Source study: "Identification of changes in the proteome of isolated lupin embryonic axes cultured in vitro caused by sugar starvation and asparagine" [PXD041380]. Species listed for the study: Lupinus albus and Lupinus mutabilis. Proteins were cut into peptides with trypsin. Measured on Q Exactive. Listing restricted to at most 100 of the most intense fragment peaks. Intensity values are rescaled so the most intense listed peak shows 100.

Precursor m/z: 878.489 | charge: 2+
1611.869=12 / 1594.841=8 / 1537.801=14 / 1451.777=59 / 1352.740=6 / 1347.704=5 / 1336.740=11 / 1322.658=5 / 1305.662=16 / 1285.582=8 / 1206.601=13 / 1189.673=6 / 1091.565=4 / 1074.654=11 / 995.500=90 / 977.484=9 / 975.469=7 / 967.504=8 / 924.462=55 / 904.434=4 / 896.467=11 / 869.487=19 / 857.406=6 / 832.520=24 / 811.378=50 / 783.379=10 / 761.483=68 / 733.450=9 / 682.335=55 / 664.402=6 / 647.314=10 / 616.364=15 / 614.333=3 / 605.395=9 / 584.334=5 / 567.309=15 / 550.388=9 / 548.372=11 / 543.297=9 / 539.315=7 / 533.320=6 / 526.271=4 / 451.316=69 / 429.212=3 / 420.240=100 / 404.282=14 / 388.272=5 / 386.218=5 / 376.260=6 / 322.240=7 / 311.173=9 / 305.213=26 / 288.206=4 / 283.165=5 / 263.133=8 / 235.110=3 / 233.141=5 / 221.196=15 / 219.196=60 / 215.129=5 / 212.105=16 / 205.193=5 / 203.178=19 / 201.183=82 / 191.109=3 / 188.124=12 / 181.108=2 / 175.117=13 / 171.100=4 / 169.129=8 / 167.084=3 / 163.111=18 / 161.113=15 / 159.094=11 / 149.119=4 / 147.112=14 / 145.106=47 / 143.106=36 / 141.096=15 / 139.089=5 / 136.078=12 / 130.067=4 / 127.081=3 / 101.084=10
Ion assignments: [(451.32, "y1"), (550.39, "y2"), (761.48, "y4"), (832.52, "y5"), (1074.65, "y7"), (1189.67, "y8"), (1336.74, "y9"), (420.24, "b1"), (567.31, "b2"), (682.34, "b3"), (811.38, "b4"), (924.46, "b5"), (995.50, "b6"), (1206.60, "b8"), (1305.66, "b9"), (977.48, "b6-H2O"), (539.32, "a2"), (783.38, "a4"), (896.47, "a5"), (967.50, "a6"), (869.49, "precursor-H2O²⁺"), (212.11, "internal PN"), (311.17, "internal PNV"), (305.21, "intact tag")]
First choice: [iTRAQ8plex]-DFDELAPNVK[iTRAQ8plex]
Certainty: confident, 99%
Mods: an iTRAQ 8-plex tag on the N-terminus and an iTRAQ 8-plex tag on K10
Formula: C65[13C]14H126N18[15N]2O24
Intensity explained: 50%
Cleavages seen: 8 of 9
Measured neutral mass: 1754.963 Da